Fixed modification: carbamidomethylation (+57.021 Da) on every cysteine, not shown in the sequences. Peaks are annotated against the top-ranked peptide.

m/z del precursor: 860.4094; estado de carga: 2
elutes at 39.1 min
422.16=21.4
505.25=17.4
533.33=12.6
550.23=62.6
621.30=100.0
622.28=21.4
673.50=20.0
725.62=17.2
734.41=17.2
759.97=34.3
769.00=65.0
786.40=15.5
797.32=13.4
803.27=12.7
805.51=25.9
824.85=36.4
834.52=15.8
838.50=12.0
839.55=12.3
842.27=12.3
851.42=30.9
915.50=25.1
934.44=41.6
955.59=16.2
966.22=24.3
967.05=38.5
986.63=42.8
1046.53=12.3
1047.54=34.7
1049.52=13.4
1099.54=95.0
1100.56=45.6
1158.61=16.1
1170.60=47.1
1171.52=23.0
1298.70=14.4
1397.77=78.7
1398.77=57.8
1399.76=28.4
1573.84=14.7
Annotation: y3 +CDK 422.16; y4 +Q 550.23; y5 +A 621.30; y6 +I 734.41; y7 +A 805.51; y8 +E 934.44; y9 +I 1047.54; y14 2+ 803.27; b6 673.50; b7 +I 786.40; b8 +E 915.50; b9 +A 986.63; b10 +I 1099.54; b11 +A 1170.60; b12 +Q 1298.70; b14 +CD 1573.84; y4-NH3 533.33; precursor-H2O 2+ 851.42; y5 13C 622.28; b10 13C 1100.56; b11 13C 1171.52
Peptide: DLTDEVIEAIAQCDK (firm, 99%)
Mass error: +0.6 ppm
Share of listed intensity explained: 58%
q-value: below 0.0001
Protein match: tRNA-2-methylthio-N(6)-dimethylallyladenosine synthase (miaB, A0AAC9QXN3)
Taxon: Eubacterium limosum
Neutral mass: 1718.804 Da

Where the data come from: The sample was taken from Eubacterium limosum. The study asks which enzymes let the human gut acetogen Eubacterium limosum demethylate proline betaine to N-methyl proline. Cells grown on defined medium with proline betaine were profiled by proteomics, and the proteomes were compared with lactate-grown cells to find the proline betaine:tetrahydrofolate methyltransferase system. Conditions of this sample: strain: ATCC 8486; material: cells; medium: defined medium with 50 mM proline betaine; treatment: growth substrate proline betaine. The proteins underwent trypsin digestion. Run on Orbitrap Fusion. Fragment masses are of low resolution, good to about 0.5 m/z.